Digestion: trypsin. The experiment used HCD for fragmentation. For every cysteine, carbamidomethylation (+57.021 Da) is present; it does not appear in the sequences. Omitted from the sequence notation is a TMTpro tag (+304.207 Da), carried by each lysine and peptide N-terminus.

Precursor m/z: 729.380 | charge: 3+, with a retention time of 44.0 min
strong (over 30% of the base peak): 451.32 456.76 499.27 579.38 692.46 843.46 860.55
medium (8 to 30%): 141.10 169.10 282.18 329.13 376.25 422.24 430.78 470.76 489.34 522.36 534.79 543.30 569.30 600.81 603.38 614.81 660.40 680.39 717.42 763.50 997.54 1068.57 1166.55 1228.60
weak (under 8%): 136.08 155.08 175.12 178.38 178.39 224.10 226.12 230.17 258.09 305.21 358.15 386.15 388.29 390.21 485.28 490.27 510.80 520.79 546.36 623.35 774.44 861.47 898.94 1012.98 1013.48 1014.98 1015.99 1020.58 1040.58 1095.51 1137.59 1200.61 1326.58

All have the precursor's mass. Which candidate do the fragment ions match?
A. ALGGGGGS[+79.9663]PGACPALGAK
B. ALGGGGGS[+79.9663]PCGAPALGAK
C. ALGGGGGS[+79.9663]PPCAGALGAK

A, ALGGGGGS[+79.9663]PGACPALGAK.

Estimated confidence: 0.99
Assigned peaks: {"579.38": "y3", "860.55": "y6", "843.46": "b8-H3PO4", "451.32": "y1", "692.46": "y4", "169.10": "internal-PA", "1068.57": "b11-H3PO4", "522.36": "y2", "329.13": "internal-ACP", "430.78": "y6++", "763.50": "y5", "1228.60": "b12-H3PO4", "717.42": "b6", "376.25": "b1", "1166.55": "b11", "489.34": "b2", "141.10": "internal-PA-CO", "660.40": "b5", "282.18": "internal-PAL", "997.54": "b10-H3PO4", "603.38": "b4", "774.44": "b7", "1326.58": "b12", "546.36": "b3", "510.80": "y7++", "305.21": "tag ion", "1020.58": "y7", "155.08": "internal-PG", "1095.51": "b10", "226.12": "internal-PGA", "258.09": "internal-CP", "623.35": "y10++", "386.15": "internal-PGAC"}